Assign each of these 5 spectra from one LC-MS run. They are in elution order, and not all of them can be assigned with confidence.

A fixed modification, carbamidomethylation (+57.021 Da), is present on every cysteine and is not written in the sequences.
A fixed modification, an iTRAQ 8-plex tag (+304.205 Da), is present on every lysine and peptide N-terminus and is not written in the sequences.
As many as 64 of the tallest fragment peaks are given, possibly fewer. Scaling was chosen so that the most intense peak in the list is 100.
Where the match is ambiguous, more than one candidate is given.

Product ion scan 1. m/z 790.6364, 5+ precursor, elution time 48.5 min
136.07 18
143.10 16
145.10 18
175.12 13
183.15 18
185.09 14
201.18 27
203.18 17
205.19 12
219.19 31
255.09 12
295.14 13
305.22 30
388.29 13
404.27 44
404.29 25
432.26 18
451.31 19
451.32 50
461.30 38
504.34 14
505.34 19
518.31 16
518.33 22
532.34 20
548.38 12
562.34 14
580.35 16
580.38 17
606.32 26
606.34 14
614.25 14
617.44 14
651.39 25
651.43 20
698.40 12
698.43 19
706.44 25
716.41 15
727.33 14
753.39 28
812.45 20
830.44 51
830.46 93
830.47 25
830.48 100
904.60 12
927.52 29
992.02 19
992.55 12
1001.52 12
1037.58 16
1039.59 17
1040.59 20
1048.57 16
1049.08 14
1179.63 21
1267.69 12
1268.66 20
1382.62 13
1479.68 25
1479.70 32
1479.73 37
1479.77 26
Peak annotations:
y1	175.12
b1	404.27
y4	432.26
b2	461.30
b3	518.33
y6	606.32
b5-H2O	698.40
b5	716.41
y7	753.39
b6-H2O	812.45
b6	830.47
b7	927.52
y17^2	992.02
b8	1040.59
y18^2	1048.57
y15	1479.70
Putative IDs:
- VGGPTNPLLADGGLSTVIAKPN(deam)GASGELFSSSLGR (75%)
Observed mass: 3948.146 Da

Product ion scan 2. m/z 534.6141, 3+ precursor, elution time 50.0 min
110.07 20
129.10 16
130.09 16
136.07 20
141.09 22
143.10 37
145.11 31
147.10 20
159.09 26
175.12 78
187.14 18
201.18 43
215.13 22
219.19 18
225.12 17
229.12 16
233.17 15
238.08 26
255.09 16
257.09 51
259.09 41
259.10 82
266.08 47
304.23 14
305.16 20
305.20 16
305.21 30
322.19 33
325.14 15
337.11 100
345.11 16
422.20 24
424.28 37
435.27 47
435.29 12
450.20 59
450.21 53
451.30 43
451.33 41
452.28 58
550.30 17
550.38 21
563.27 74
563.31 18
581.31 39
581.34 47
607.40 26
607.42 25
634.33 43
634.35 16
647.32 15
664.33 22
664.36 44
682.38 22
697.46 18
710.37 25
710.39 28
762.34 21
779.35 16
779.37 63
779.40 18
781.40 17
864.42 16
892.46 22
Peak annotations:
y1	175.12
y2-NH3	305.16
y2	322.19
a1	424.28
y3	435.27
b1	452.28
y4	550.30
b2-H2O	563.31
y5-NH3	647.32
a3	682.38
b3	710.37
y6-NH3	762.34
y6	779.37
y7	892.46
Putative IDs:
- FEELN(deam)NDLFR (50%)
- FEELNN(deam)DLFR (50%)
Same sequence; the site is what is uncertain.
Observed mass: 1600.820 Da

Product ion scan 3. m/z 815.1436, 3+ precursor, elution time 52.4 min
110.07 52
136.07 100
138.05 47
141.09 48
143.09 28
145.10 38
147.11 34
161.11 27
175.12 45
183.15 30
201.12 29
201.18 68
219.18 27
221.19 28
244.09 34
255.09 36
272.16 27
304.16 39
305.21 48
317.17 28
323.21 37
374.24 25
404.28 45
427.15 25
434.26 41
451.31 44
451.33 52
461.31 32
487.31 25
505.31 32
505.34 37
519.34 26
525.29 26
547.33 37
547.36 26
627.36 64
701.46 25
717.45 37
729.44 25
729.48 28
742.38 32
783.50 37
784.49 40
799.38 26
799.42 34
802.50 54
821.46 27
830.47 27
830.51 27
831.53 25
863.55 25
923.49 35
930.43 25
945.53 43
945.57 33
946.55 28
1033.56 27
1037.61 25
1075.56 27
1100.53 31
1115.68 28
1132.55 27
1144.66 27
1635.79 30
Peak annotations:
y1	175.12
b1	404.28
b2-H2O	487.31
b2	505.34
b4	701.46
b5-H2O	784.49
b5	802.50
y16^2	821.46
y8	830.51
y9	945.53
b8	1144.66
Putative IDs:
- VTPVTVNELAGLN(deam)TLGISLAR (80%)
Observed mass: 2442.409 Da

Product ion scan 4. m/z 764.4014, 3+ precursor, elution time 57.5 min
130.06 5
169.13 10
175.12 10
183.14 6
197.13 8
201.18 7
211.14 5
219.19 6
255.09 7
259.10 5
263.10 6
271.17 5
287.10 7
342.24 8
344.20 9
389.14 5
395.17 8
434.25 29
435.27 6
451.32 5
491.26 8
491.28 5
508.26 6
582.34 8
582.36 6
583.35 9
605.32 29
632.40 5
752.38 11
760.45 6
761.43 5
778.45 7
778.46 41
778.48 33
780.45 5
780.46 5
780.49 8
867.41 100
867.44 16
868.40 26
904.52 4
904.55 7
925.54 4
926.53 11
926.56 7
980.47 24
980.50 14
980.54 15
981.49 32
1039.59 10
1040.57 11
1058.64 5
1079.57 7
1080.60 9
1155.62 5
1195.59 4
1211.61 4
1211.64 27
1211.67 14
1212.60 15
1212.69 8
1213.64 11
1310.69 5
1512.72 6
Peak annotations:
y2-NH3	271.17
int GNN(deam)	287.10
int FPV	344.20
b1	434.25
y3	435.27
int FPVF	491.26
b2	491.28
y4	582.34
b3	605.32
b4	752.38
y6-NH3	761.43
y6	778.46
b5	867.41
y7	925.54
b6	980.50
y8	1040.57
b7	1079.57
y10	1211.61
y11	1310.69
b11	1512.72
Putative IDs:
- EGNFDLVGNN(deam)FPVFFIR selected as M+1 (60%)
- EGNFDLVGN(deam)NFPVFFIR selected as M+1 (20%)
- EGNFDLVGN(deam)N(deam)FPVFFIR (5%)
The extra dalton could be deamidation or an isotope peak.
Observed mass: 2290.182 Da (M+1 peak)

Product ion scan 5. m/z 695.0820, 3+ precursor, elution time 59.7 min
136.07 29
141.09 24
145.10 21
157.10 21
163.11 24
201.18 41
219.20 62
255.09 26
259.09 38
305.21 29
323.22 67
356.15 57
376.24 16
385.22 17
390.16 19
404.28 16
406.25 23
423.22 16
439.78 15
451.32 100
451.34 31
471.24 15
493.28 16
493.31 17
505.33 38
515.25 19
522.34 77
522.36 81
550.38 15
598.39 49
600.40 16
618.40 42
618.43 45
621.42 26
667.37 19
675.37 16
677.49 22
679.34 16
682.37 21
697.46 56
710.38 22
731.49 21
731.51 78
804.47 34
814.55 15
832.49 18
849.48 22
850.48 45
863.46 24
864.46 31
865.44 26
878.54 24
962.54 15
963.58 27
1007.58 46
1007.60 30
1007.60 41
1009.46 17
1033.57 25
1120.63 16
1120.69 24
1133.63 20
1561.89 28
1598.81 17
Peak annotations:
b1	406.25
y1	451.32
b2	505.33
y2	522.36
b3-H2O	600.40
y3	621.42
b4	731.49
y5	850.48
b5	878.54
y6	963.58
b6	1007.58
b11	1561.89
Putative IDs:
- TVLIM(ox)ELIN(deam)NVAK (45%)
- TVLIM(ox)ELINN(deam)VAK (35%)
- TVLIM(ox)ELINNVAK selected as M+1 (15%)
Observed mass: 2082.224 Da

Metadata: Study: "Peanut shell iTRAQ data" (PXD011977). The sample comes from Arachis hypogaea. Experimental condition: run type: fraction series; material: shell; extract: high-pH reversed-phase peptide fraction; itraq channels: mixed treatment conditions. The peptides come from proteins digested with trypsin. MS/MS acquired on TripleTOF 5600.